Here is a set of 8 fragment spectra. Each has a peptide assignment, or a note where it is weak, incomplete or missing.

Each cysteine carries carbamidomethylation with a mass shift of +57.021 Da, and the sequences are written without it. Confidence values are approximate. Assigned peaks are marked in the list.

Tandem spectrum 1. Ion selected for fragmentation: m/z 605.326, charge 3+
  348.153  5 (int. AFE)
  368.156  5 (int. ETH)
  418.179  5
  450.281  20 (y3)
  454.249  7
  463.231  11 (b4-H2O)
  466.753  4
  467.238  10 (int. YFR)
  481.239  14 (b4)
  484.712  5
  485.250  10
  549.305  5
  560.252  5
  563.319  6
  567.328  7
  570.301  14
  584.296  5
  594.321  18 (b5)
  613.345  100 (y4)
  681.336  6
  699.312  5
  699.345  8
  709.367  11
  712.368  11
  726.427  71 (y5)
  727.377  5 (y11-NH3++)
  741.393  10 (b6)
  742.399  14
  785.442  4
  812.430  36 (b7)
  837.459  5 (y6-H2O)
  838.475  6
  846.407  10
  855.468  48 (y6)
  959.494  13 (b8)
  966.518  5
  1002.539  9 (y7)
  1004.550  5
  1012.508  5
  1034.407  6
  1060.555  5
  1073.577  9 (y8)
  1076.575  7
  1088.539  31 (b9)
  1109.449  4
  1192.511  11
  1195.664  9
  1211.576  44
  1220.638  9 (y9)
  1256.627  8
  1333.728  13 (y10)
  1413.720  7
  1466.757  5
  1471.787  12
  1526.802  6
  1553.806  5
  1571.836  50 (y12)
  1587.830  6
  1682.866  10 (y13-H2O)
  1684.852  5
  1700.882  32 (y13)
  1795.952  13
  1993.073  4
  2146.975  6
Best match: IETHLFAFEIYFRK
Conf.: confident
Modified residues: none; Protein: N-alpha-acetyltransferase 15, NatA auxiliary subunit (Naa15, Q80UM3); Position in protein: 672-685; Observed mass: 1812.956 Da

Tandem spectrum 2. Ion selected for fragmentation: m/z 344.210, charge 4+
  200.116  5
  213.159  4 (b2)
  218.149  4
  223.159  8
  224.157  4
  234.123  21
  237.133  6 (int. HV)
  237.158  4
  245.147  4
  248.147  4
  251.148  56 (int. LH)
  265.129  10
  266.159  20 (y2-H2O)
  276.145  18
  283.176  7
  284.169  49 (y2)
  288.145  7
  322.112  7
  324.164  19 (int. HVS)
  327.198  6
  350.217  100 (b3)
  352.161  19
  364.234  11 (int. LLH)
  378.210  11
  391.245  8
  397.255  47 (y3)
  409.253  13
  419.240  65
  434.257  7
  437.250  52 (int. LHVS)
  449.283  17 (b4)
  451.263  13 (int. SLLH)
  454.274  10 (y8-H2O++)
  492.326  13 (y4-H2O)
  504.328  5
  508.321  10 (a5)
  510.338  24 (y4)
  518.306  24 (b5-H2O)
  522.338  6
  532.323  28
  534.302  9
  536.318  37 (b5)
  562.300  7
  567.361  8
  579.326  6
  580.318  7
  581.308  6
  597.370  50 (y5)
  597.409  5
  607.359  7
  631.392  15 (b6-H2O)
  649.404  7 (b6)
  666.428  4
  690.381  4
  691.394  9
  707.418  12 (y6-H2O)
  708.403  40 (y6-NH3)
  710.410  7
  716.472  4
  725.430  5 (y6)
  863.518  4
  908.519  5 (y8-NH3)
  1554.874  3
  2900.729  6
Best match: VLHVSLQSLLHK
Conf.: confident
Modified residues: none; Protein: Exosome complex exonuclease RRP42 (Exosc7, Q9D0M0); Position in protein: 265-276; Observed mass: 1372.811 Da

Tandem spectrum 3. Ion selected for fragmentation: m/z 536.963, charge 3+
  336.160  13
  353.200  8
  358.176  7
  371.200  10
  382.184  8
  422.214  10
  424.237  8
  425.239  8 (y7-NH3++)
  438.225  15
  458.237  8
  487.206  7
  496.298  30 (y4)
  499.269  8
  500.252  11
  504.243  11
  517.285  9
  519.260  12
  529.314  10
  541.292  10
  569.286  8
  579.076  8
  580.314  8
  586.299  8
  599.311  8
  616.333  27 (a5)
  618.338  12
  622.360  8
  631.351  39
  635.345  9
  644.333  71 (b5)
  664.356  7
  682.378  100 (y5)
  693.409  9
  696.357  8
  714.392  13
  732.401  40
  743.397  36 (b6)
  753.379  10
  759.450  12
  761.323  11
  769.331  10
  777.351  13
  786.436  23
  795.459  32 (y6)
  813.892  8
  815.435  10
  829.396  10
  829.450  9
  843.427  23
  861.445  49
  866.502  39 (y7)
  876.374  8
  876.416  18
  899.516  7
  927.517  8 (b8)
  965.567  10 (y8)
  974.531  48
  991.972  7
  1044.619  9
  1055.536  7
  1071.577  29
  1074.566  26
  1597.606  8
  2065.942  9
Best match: RFPGWVALWLHAR
Conf.: probable
Modified residues: none; Protein: DNA-binding protein REPIN1 (Repin1, Q5U4E2); Position in protein: 60-72; Observed mass: 1607.867 Da

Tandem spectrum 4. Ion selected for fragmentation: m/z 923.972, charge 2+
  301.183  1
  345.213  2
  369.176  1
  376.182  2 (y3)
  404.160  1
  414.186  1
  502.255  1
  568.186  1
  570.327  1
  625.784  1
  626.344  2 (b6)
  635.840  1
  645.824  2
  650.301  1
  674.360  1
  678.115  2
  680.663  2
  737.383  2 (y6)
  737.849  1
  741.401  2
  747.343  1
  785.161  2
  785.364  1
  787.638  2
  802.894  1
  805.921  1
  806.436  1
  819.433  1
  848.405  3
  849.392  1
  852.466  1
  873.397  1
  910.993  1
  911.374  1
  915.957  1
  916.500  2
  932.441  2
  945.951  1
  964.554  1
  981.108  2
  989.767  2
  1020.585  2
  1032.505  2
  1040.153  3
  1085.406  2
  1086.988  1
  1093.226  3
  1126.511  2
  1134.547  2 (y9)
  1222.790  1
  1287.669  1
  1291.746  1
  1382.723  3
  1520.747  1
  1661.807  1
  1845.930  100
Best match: ANDVLLSHM[+15.9949]ITFLNDK
Conf.: probable
Modified residues: oxidation on M9; Protein: Phosphoinositide 3-kinase regulatory subunit 4 (Pik3r4, Q8VD65); Position in protein: 573-588; Observed mass: 1845.929 Da

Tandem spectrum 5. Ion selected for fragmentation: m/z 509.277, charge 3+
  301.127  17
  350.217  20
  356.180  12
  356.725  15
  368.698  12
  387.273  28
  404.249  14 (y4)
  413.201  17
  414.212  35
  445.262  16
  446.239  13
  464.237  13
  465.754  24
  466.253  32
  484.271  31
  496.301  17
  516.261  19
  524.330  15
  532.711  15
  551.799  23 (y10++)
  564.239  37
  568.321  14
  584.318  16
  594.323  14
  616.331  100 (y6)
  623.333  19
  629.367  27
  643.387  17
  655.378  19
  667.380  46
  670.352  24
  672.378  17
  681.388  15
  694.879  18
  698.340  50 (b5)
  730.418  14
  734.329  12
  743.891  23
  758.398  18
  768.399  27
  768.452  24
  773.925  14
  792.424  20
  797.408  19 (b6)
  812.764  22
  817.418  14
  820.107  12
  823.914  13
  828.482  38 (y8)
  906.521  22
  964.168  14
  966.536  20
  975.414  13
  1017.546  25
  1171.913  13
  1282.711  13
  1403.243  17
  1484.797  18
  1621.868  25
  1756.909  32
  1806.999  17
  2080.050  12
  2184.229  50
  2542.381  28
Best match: FIYHHVLPDLSGK
Conf.: probable
Modified residues: none; Protein: RIKEN cDNA 2700097O09 gene (2700097O09Rik, Q6PGK3); Position in protein: 133-145; Observed mass: 1524.809 Da

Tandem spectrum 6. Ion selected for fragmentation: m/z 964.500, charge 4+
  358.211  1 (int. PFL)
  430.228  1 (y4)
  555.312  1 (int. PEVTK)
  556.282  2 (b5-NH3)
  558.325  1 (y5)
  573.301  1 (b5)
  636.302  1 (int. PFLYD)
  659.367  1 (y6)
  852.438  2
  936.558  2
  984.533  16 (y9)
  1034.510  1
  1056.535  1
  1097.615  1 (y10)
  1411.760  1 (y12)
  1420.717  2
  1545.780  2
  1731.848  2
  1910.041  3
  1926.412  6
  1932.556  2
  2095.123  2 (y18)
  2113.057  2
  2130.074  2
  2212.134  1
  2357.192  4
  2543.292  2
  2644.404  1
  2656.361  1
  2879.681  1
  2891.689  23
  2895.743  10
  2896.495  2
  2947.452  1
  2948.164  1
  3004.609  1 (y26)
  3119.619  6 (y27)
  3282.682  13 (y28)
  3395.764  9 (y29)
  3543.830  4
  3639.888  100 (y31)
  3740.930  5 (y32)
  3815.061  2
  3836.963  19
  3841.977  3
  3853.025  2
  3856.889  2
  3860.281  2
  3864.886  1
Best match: NTPFLYDLVM[+15.9949]THALQWPSLTVQWLPEVTKPEGK
Conf.: probable
Modified residues: oxidation on M10; Protein: Histone-binding protein RBBP7 (Rbbp7, Q60973); Position in protein: 26-58; Observed mass: 3853.971 Da

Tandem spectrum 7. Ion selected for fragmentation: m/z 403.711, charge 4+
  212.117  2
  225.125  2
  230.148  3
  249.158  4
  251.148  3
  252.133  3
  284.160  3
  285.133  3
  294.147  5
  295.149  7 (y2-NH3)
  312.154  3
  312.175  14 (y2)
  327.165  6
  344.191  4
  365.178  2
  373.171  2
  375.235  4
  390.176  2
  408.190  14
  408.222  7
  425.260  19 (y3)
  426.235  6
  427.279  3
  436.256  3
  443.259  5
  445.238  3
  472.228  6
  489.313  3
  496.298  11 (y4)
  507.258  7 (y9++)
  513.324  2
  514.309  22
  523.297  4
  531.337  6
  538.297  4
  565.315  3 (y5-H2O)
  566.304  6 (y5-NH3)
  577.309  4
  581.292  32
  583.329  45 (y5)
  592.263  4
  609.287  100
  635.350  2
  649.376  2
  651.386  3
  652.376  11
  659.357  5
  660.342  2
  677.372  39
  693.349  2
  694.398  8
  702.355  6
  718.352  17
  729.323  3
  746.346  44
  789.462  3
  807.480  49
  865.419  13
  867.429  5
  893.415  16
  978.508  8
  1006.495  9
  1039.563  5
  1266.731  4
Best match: QQLQTFPEGSALHR
Conf.: probable
Modified residues: none; Protein: Protein dispatched homolog 3 (Disp3, A3KFU9); Position in protein: 1104-1117; Observed mass: 1610.815 Da

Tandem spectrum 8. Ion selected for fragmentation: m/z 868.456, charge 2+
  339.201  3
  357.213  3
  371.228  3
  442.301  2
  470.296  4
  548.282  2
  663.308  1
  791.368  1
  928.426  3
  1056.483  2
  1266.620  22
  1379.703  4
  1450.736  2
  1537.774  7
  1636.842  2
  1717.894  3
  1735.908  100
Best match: none found
Observed mass: 1734.897 Da

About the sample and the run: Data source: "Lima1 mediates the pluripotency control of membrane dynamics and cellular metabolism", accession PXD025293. The sample analysed here came from Mus musculus. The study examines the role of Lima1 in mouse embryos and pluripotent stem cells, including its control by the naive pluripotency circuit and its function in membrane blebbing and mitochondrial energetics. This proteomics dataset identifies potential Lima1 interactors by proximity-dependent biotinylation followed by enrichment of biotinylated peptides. Protease used: trypsin. Spectrometer: timsTOF Pro. The software merged each recognised isotope cluster into one peak at charge 1.